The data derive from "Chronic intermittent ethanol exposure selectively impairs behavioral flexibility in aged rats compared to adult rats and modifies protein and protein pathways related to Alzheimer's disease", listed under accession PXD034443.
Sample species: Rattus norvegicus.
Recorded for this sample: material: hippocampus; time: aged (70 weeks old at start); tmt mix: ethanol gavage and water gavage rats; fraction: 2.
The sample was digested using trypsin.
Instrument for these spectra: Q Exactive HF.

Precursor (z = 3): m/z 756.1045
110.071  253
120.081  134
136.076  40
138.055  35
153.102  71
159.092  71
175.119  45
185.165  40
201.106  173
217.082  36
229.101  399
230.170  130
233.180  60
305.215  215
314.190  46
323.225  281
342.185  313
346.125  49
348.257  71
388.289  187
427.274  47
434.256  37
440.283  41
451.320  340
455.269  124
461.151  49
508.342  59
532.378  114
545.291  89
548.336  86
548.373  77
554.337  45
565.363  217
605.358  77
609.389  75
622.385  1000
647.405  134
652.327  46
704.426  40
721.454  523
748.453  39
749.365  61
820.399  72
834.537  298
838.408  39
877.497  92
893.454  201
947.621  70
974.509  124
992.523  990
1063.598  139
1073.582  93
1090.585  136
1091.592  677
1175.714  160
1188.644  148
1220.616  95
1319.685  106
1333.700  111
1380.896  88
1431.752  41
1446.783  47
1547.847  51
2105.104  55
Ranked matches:
  VK[TMTpro]DTEDVPMILVGNK[TMTpro] | very high, 99%
PTMs: a TMTpro tag on K2 and a TMTpro tag on K15 | Formula: C88[13C]14H174N20[15N]4O30S | Mass error: +0.8 ppm | Matched intensity: 70% | Cleavages seen: 13 of 14 | Order not shown by the fragments: V1-K2
Peaks accounted for:
201.106	int PM-CO
217.082	int DT
229.101	int PM
305.215	intact tag
342.185	int PMI
346.125	int DTE
451.320	y1
455.269	int PMIL
461.151	int DTED
532.378	b2
548.336	y2-NH3
554.337	int PMILV
565.363	y2
605.358	y3-NH3
622.385	y3
647.405	b3
704.426	y4-NH3
721.454	y4
748.453	b4
834.537	y5
877.497	b5
947.621	y6
974.509	b6-H2O
992.523	b6
1063.598	a7
1073.582	b7-H2O
1091.592	b7
1175.714	y8
1188.644	b8
1319.685	b9